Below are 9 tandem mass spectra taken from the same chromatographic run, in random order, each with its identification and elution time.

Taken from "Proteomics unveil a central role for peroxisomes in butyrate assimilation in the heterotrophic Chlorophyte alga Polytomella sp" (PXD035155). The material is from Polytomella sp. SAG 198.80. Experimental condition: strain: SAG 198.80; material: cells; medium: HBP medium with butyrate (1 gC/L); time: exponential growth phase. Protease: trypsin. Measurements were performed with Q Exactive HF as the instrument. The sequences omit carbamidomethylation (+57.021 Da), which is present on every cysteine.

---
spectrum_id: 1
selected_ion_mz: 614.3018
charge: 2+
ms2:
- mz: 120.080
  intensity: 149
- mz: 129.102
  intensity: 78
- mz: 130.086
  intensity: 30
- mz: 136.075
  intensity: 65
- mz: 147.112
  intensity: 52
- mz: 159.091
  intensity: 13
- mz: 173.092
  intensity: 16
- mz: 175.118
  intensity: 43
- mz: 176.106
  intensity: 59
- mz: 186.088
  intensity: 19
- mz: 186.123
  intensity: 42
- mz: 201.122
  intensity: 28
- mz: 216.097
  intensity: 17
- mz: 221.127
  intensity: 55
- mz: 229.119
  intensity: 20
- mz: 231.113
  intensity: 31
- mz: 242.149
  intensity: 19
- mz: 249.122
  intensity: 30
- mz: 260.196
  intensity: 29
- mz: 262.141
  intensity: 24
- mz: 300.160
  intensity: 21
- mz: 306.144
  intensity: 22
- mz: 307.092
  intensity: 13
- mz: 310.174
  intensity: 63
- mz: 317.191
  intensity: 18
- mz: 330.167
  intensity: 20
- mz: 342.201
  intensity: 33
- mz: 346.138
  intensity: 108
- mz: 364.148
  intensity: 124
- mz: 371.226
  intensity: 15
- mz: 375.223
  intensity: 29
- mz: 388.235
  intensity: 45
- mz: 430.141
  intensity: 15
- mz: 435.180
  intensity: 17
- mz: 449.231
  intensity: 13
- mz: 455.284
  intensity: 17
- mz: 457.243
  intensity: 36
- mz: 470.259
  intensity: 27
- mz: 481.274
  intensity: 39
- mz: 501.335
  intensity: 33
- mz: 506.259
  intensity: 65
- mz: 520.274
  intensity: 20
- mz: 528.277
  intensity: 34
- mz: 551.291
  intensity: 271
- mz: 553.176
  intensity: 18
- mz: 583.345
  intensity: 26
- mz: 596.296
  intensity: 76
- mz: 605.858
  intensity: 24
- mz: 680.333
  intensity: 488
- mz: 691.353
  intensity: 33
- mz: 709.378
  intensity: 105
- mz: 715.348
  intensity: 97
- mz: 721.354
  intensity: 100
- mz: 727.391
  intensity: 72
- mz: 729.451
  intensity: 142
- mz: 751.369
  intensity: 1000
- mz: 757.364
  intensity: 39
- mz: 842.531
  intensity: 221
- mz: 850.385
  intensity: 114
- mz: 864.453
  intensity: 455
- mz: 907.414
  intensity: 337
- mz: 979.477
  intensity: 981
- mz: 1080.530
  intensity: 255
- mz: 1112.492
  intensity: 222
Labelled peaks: {"175.118": "y1", "317.191": "y3", "551.291": "y5", "680.333": "y6", "751.369": "y7", "864.453": "y8", "979.477": "y9", "1080.530": "y10", "249.122": "b2", "364.148": "b3", "231.113": "b2-H2O", "346.138": "b3-H2O", "221.127": "a2", "201.122": "int. DL-CO", "229.119": "int. DL", "306.144": "int. YAA", "330.167": "int. TDL", "120.080": "imm. F", "136.075": "imm. Y"}
Shortlist:
- FTDLAEYAAAR 0.99
Probably mixed in: EAGKLDLIQLK (2+), giving y1 147.112, y2 260.196, y4 501.335, b7 727.391, y6 729.451, y7 842.531
Elution time: 26.5 minutes

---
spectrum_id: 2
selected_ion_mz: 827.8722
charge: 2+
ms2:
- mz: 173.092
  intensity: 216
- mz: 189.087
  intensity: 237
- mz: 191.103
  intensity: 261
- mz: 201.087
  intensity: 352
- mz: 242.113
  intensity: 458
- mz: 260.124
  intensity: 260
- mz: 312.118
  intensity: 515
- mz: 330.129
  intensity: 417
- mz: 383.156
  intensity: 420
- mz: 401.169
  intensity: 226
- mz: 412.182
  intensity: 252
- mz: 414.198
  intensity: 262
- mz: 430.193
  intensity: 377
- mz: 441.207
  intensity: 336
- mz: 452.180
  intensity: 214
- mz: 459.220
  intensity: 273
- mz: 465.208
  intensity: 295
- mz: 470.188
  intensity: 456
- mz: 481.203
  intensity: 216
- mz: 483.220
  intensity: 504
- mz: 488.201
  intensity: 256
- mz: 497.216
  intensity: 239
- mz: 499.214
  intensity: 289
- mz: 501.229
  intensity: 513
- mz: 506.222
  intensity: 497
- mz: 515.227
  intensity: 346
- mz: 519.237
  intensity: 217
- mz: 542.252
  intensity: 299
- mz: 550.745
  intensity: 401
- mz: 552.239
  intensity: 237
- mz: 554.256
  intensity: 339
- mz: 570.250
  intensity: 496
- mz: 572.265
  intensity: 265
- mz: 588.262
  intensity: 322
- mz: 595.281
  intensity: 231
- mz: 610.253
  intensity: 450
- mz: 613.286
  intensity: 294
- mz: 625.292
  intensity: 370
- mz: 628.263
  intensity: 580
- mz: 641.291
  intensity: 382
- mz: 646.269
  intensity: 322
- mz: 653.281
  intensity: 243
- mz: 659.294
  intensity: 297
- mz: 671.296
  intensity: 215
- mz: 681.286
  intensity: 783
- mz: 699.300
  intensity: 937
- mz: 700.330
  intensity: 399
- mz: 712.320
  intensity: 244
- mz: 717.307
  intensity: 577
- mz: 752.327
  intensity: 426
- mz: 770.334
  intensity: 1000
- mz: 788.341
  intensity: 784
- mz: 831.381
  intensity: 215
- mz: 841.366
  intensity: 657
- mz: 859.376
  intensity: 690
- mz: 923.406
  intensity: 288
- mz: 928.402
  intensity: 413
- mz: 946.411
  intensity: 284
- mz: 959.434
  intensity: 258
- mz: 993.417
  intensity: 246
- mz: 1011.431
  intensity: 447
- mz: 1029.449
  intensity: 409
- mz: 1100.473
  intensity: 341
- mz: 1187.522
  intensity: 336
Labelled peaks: {"191.103": "y2", "201.087": "b2", "330.129": "b3", "401.169": "b4", "488.201": "b5", "646.269": "b7", "717.307": "b8", "788.341": "b9", "859.376": "b10", "946.411": "b11", "260.124": "y3-H2O", "519.237": "y6-H2O", "312.118": "b3-H2O", "383.156": "b4-H2O", "470.188": "b5-H2O", "628.263": "b7-H2O", "699.300": "b8-H2O", "770.334": "b9-H2O", "841.366": "b10-H2O", "928.402": "b11-H2O", "1029.449": "b12-H2O", "1187.522": "b14-H2O", "173.092": "a2", "831.381": "a10", "189.087": "int. ST"}
Shortlist:
- EAEASGTAAASTASTASTA 0.99
Elution time: 11.3 minutes

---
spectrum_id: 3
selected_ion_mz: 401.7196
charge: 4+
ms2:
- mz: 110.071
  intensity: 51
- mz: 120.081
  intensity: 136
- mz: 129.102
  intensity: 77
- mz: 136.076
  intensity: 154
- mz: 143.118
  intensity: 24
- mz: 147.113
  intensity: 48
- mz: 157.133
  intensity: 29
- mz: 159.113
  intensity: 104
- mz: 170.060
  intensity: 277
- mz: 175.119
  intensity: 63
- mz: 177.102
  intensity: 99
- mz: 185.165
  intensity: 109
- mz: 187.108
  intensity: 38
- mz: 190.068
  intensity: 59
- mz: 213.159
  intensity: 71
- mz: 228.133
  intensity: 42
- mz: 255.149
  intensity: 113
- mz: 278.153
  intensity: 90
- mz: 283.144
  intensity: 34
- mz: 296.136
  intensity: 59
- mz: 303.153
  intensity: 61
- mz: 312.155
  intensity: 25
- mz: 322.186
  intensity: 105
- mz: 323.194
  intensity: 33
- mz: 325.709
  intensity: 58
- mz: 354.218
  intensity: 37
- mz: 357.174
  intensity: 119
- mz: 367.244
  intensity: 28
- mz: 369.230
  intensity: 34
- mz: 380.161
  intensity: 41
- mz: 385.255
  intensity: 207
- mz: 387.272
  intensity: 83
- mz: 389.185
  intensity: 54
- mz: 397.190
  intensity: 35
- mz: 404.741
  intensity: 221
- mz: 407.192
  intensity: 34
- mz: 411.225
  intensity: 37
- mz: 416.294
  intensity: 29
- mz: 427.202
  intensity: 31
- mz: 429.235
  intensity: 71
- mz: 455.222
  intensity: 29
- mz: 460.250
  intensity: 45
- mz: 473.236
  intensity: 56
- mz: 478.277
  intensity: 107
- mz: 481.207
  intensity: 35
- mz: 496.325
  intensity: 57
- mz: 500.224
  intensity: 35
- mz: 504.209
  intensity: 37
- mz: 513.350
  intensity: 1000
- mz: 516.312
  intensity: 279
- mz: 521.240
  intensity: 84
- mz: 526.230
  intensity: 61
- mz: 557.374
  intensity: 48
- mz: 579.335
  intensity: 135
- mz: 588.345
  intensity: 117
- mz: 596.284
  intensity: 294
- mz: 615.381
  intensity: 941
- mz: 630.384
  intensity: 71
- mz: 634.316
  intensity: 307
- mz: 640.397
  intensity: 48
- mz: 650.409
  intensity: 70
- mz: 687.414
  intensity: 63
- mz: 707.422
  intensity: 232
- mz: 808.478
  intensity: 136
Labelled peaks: {"147.113": "y1", "416.294": "y3", "513.350": "y4", "650.409": "y5", "325.709": "y5^2+", "707.422": "y6", "354.218": "y6^2+", "808.478": "y7", "404.741": "y7^2+", "478.277": "y8^2+", "213.159": "b2", "429.235": "b4", "129.102": "y1-H2O", "496.325": "y4-NH3", "411.225": "b4-H2O", "185.165": "a2", "296.136": "int. TGH", "367.244": "int. PLR", "110.071": "imm. H", "120.081": "imm. F", "136.076": "imm. Y"}
Shortlist:
- VLTDYGFTGHPLRK 0.99
Elution time: 17.9 minutes

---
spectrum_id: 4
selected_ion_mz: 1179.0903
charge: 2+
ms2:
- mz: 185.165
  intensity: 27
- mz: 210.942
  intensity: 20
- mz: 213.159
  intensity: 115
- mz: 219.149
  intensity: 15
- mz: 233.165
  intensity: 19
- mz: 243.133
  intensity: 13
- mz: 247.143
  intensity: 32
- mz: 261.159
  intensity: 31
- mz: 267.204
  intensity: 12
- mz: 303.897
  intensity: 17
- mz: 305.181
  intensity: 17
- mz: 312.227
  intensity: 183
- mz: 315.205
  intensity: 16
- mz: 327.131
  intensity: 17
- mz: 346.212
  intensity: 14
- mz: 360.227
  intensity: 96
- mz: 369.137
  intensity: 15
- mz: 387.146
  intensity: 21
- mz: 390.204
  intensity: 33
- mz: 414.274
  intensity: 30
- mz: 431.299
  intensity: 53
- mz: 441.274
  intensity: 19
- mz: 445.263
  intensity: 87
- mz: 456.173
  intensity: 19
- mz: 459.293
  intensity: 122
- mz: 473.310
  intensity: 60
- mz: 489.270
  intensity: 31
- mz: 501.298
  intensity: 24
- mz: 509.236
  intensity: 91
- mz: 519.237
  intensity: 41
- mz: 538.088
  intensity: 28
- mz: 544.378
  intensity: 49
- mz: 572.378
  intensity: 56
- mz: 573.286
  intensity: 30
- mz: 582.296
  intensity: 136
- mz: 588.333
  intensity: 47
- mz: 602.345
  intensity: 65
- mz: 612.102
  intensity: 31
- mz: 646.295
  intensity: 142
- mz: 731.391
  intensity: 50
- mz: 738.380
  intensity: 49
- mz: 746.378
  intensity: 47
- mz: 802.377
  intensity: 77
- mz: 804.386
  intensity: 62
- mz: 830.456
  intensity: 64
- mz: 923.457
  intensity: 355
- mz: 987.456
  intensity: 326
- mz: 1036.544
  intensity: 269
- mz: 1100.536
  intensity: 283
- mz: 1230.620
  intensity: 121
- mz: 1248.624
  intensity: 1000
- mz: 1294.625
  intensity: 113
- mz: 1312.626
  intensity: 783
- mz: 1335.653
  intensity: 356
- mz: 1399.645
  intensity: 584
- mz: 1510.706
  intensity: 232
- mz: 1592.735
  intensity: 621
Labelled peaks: {"305.181": "y3", "509.236": "y5", "646.295": "y6", "802.377": "y8", "987.456": "y10", "1100.536": "y11", "1312.626": "y13", "1399.645": "y14", "213.159": "b2", "312.227": "b3", "459.293": "b4", "572.378": "b5", "830.456": "b7", "582.296": "y6-CH4SO", "1036.544": "y11-CH4SO", "1248.624": "y13-CH4SO", "1294.625": "y13-H2O", "1335.653": "y14-CH4SO", "185.165": "a2", "431.299": "a4", "219.149": "int. VF-CO", "233.165": "int. FI-CO", "243.133": "int. IE", "247.143": "int. VF", "261.159": "int. FI", "360.227": "int. LVF", "390.204": "int. FIE", "473.310": "int. LVFI", "489.270": "int. VFIE"}
Shortlist:
- VLVFIEEQSPDIGQGVHGM[Oxidation]GTK 0.99
Elution time: 32.2 minutes

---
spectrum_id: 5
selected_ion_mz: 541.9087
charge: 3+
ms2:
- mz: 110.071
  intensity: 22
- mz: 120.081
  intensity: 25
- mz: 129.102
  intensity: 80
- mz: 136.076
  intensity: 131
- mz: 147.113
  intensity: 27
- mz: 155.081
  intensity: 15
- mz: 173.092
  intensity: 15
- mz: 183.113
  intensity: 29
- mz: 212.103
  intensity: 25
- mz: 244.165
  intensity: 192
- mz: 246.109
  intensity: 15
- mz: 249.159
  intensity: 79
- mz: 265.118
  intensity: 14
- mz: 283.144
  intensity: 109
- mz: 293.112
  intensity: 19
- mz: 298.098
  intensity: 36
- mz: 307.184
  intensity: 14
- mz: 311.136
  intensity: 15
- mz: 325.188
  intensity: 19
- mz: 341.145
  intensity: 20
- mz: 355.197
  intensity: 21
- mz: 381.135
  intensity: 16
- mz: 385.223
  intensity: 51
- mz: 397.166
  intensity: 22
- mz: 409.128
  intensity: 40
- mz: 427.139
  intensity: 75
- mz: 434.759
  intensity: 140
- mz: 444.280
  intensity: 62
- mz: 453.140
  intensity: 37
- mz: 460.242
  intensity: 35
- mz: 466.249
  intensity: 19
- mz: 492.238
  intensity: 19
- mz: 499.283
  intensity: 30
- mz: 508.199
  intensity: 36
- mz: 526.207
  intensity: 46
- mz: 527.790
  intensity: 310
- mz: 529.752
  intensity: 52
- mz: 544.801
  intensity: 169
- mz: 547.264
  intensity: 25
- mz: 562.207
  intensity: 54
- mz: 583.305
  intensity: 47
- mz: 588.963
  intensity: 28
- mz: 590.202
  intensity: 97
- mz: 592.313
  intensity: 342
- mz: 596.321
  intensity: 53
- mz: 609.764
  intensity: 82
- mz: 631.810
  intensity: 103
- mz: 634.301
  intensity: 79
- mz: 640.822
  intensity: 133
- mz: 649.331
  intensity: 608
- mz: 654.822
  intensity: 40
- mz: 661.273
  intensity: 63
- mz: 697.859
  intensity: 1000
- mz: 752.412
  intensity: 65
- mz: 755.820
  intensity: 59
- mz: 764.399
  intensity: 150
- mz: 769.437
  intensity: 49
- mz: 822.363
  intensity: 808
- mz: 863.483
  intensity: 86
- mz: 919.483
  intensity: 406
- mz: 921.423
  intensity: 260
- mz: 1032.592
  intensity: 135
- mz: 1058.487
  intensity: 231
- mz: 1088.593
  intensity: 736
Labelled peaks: {"147.113": "y1", "244.165": "y2", "460.242": "y4", "547.264": "y5", "634.301": "y6", "822.363": "y8", "921.423": "y9", "1058.487": "y10", "529.752": "y10^2+", "609.764": "y11^2+", "755.820": "y13^2+", "129.102": "y1-H2O", "355.197": "y3-H2O", "249.159": "a2", "397.166": "int. CHV", "409.128": "int. ECH-H2O", "427.139": "int. ECH", "453.140": "int. YEC", "526.207": "int. ECHV", "590.202": "int. YECH", "110.071": "imm. H", "136.076": "imm. Y"}
Shortlist:
- IYECHVGMSSSEPK 0.99
Elution time: 11.6 minutes

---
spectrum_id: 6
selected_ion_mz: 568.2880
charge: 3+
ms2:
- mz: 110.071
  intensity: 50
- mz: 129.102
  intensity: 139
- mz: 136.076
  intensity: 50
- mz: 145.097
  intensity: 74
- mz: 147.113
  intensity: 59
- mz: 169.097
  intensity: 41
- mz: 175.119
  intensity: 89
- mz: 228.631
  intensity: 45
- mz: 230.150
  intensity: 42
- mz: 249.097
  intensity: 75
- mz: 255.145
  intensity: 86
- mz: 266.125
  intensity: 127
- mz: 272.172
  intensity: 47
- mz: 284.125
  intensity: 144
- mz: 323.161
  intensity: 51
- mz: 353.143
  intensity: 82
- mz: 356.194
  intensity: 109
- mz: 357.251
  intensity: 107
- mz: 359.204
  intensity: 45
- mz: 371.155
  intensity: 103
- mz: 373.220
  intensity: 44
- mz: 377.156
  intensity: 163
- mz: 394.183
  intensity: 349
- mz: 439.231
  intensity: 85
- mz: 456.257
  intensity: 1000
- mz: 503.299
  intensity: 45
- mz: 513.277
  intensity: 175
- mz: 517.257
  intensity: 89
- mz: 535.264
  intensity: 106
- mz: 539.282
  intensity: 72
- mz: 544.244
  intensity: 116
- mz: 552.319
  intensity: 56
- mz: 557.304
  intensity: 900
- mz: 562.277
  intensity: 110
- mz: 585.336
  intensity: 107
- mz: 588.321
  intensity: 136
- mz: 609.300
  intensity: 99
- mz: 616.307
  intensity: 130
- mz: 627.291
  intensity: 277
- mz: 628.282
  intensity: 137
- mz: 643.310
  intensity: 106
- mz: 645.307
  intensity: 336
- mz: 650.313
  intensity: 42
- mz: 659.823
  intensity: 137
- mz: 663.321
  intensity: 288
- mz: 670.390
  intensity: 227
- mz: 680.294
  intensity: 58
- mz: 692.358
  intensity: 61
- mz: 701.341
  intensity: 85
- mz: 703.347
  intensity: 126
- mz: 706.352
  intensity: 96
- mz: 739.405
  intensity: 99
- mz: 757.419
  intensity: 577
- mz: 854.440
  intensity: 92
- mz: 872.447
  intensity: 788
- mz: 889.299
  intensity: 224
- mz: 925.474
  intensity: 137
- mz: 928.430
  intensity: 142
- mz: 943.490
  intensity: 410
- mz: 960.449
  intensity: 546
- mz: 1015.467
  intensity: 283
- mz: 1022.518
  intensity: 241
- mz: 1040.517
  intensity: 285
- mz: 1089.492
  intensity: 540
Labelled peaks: {"175.119": "y1", "272.172": "y2", "359.204": "y3", "456.257": "y4", "228.631": "y4^2+", "557.304": "y5", "670.390": "y6", "757.419": "y7", "872.447": "y8", "943.490": "y9", "266.125": "b2", "394.183": "b3", "562.277": "b5", "663.321": "b6", "255.145": "y2-NH3", "439.231": "y4-NH3", "739.405": "y7-H2O", "854.440": "y8-H2O", "925.474": "y9-H2O", "1022.518": "y10-H2O", "249.097": "b2-NH3", "377.156": "b3-NH3", "645.307": "b6-H2O", "323.161": "b6-H2O^2+", "928.430": "b9-H2O", "1015.467": "b10-H2O", "169.097": "int. PA", "284.125": "int. PAD", "371.155": "int. PADS", "110.071": "imm. H"}
Shortlist:
- QHQPATPADSLTPSPR 0.99
Elution time: 12.1 minutes

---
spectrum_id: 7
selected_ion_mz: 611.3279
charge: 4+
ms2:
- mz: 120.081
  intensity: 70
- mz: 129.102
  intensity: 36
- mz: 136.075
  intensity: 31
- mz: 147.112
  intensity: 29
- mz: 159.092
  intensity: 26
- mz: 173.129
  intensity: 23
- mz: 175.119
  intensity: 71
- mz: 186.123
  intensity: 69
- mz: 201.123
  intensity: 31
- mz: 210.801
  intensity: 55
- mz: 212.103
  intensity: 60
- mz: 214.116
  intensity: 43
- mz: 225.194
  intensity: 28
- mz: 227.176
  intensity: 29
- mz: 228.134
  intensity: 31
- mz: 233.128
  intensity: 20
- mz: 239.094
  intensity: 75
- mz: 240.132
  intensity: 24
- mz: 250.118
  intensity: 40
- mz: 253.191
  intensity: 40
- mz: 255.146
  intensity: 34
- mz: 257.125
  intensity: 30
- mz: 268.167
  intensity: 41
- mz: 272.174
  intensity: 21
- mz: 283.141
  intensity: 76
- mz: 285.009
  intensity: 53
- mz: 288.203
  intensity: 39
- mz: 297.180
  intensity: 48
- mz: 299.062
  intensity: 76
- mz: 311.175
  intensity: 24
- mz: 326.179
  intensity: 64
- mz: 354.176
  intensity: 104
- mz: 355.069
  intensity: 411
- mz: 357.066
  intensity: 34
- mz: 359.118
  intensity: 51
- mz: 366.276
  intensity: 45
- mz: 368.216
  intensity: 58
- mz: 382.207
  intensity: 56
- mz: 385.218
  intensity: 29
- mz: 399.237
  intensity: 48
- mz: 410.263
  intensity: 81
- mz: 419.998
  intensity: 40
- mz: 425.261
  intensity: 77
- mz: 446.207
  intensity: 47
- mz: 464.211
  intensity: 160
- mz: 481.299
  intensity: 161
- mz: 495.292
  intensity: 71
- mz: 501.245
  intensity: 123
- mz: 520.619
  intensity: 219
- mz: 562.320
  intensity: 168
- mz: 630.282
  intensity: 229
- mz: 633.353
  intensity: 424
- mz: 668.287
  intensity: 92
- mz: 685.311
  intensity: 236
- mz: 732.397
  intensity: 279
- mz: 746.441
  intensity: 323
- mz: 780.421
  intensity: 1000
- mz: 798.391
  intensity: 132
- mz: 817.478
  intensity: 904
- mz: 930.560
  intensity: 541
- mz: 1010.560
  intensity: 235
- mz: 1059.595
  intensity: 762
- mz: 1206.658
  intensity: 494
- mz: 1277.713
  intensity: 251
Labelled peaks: {"175.119": "y1", "288.203": "y2", "425.261": "y3", "562.320": "y4", "633.353": "y5", "746.441": "y6", "817.478": "y7", "930.560": "y8", "1059.595": "y9", "1206.658": "y10", "1277.713": "y11", "780.421": "y15^2+", "520.619": "y15^3+", "214.116": "b2", "685.311": "b7", "668.287": "b7-NH3", "186.123": "a2", "212.103": "int. PGG", "228.134": "int. GAV", "257.125": "int. GGAA", "283.141": "int. PGGA", "354.176": "int. PGGAA", "359.118": "int. DDGA", "501.245": "int. PGGAAF", "120.081": "imm. F"}
Shortlist:
- NVLDDGAVVPGGAAFEIALAHHLR 0.99
Elution time: 47.6 minutes

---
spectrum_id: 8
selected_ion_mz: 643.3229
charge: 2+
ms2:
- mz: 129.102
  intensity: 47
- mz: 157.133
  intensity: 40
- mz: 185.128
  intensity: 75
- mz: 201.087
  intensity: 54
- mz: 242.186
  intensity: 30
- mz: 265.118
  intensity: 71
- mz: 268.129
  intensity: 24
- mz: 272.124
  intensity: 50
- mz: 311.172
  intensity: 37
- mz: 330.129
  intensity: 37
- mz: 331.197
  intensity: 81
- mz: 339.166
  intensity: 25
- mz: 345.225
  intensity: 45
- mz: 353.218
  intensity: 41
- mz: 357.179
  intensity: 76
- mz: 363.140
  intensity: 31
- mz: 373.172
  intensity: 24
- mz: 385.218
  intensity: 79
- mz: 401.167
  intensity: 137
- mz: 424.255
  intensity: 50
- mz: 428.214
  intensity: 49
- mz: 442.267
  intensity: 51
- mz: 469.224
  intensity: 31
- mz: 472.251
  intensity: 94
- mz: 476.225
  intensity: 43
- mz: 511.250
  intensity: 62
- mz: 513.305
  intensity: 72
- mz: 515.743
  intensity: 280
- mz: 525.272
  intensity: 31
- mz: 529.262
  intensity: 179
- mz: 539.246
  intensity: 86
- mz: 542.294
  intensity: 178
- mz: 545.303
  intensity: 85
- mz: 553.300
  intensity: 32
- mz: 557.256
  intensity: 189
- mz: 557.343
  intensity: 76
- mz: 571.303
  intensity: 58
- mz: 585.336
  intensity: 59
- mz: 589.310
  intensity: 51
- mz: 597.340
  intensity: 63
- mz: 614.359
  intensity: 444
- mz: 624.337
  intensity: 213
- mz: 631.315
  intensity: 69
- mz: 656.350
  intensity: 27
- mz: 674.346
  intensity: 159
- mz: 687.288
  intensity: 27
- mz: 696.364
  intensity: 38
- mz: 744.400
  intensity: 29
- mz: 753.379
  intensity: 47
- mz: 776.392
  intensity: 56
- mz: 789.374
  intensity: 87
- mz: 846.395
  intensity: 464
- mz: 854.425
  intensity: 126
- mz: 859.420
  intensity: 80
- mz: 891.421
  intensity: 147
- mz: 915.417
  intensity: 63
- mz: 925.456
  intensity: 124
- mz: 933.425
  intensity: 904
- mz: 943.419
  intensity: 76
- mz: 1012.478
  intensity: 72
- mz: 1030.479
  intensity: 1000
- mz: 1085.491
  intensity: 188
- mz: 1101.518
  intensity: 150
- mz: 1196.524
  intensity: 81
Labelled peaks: {"345.225": "y3", "545.303": "y5", "674.346": "y6", "789.374": "y7", "846.395": "y8", "933.425": "y9", "1030.479": "y10", "515.743": "y10^2+", "1101.518": "y11", "185.128": "b2", "353.218": "b4", "915.417": "y9-H2O", "1012.478": "y10-H2O", "157.133": "a2", "201.087": "int. EA", "330.129": "int. EAE"}
Shortlist:
- ALAPSGDEAEGLR 0.99
Elution time: 14.5 minutes

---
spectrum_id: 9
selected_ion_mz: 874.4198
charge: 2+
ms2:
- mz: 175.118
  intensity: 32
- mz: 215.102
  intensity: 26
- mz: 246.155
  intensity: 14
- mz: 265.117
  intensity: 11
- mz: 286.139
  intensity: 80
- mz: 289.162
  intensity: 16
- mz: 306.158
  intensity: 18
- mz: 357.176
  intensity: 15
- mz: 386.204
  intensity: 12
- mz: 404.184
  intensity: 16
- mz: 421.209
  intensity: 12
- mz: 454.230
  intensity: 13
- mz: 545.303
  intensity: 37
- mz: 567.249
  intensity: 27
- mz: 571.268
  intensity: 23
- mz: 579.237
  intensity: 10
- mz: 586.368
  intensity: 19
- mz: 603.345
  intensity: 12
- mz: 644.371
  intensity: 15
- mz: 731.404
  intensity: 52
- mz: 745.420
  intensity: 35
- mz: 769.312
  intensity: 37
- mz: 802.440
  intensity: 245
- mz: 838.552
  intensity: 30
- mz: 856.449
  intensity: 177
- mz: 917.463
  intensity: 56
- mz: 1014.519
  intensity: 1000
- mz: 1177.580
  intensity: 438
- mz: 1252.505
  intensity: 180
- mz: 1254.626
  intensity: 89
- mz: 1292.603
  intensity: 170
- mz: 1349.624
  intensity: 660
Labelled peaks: {"175.118": "y1", "246.155": "y2", "545.303": "y5", "644.371": "y6", "731.404": "y7", "802.440": "y8", "917.463": "y9", "1014.519": "y10", "1177.580": "y11", "1292.603": "y12", "1349.624": "y13", "215.102": "b2", "286.139": "b3", "571.268": "b6", "357.176": "int. DALG"}
Shortlist:
- VDALGDYPDASVGLEAR 0.90
Elution time: 31.2 minutes